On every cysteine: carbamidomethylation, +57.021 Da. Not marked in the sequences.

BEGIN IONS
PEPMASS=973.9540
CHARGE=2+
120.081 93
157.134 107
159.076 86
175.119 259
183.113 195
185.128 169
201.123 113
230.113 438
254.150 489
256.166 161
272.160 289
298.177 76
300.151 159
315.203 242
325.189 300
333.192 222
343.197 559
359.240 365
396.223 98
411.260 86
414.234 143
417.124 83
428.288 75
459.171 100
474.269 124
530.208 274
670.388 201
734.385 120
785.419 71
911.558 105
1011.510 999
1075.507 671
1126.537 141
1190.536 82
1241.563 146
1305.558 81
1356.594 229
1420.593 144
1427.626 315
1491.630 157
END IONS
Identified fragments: 175.119 y1 | 359.240 y3 | 474.269 y4 | 734.385 y6 | 1075.507 y9 | 1190.536 y10 | 1305.558 y11 | 1420.593 y12 | 1491.630 y13 | 201.123 b2 | 272.160 b3 | 343.197 b4 | 670.388 y6-CH4SO | 785.419 y7-CH4SO | 1011.510 y9-CH4SO | 1126.537 y10-CH4SO | 1241.563 y11-CH4SO | 1356.594 y12-CH4SO | 1427.626 y13-CH4SO | 183.113 b2-H2O | 254.150 b3-H2O | 325.189 b4-H2O | 315.203 a4 | 157.134 internal-AL-CO | 159.076 internal-SA | 185.128 internal-AL | 230.113 internal-SAA | 256.166 internal-AAL | 417.124 internal-ADDD
Peptide call: ISAALADDDPEDM[Oxidation]IDAIR, very high
Modifications: oxidation on M13
Elemental formula: C80H131N21O33S
Mass error: -0.2 ppm
Explained intensity: 84%
Precursor neutral mass: 1945.893 Da
Stretches of unproven order: I1-S2, P10-D12, M13-I14, A16-I17

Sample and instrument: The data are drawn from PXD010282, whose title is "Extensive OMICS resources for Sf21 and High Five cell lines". The study covers Spodoptera frugiperda and Trichoplusia ni. Sample details: strain: Sf21; material: cells; extract: tryptic peptides, high pH reversed-phase prefractionated; method: MaxQuant Andromeda peak list, HCD FTMS. Enzyme: trypsin. These are deconvoluted peaks, so an ion of higher charge, the precursor included, can appear at its 1+ m/z.